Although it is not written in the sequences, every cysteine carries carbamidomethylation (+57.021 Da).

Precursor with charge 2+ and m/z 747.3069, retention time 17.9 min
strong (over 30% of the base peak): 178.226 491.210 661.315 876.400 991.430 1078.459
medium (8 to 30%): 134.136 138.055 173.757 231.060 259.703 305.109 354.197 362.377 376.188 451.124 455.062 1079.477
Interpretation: DDGQSDSQAVDGDGK (near certain)
Mass error: +5.3 ppm
Explained intensity: 58%
Backbone bonds with an ion: 7 of 14
From protein: Chromogranin-A (Chga, P26339)
Position in protein: 276-290
Interpreted peaks:
y4 376.188
y5 491.210
y7 661.315
y9 876.400
y10 991.430
y11 1078.459
b2 231.060

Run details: The sample was taken from Mus musculus. Sample details: strain: MIN6; material: small extracellular vesicles from beta cells. Proteins were subjected to digestion with trypsin. Acquired on Orbitrap Fusion Lumos with HCD.